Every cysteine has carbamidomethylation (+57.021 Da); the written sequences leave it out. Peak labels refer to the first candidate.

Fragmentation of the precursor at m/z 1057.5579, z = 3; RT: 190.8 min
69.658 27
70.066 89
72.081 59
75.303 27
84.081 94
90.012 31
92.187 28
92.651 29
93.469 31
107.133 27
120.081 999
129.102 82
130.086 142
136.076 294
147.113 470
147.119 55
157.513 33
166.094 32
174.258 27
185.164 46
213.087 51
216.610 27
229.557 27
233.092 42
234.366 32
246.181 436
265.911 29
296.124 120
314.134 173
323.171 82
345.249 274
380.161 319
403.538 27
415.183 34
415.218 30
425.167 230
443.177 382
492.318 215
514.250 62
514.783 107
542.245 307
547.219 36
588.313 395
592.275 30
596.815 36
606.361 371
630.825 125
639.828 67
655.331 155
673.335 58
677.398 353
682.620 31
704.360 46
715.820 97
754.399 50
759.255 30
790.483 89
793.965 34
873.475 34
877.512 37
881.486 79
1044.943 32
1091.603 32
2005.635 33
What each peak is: 147.113 y1, 246.181 y2, 345.249 y3, 492.318 y4, 606.361 y5, 677.398 y6, 790.483 y7, 877.512 y8, 1091.603 y10, 873.475 y16++, 323.171 b3, 588.313 b6, 881.486 b9, 129.102 y1-H2O, 130.086 y1-NH3, 213.087 PD internal, 296.124 PDT-H2O internal, 314.134 PDT internal, 415.218 LVDS internal, 443.177 PDTE internal, 542.245 PDTEV internal, 655.331 PDTEVL internal, 70.066 P immonium, 72.081 V immonium, 84.081 K-NH3 immonium, 120.081 F immonium, 136.076 Y immonium
Rank 1: PPQPPAPPVFYSFPDTEVLVDSLANFVVK
P(correct): 90%
Modifications: none | Theoretical neutral mass: 3169.6376 Da | Mass error: +4.5 ppm | Explained intensity: 74% | Cleavages seen: 13 of 28 | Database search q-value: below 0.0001 | Taxon: Cryptococcus neoformans | Residues the ladder does not order: P1-Q3, P4-A6, P7-V9, F10-F13, P14-L19, V20-D21

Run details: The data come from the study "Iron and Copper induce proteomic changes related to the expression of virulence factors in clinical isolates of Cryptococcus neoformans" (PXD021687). organism=Cryptococcus neoformans VNI. Sample details: strain: clinical isolate 2807 (VNI); material: cytoplasmic protein extract of yeast cells; medium: minimal medium. Digestion of the proteins employed trypsin. Mass spectrometer used: Q Exactive HF.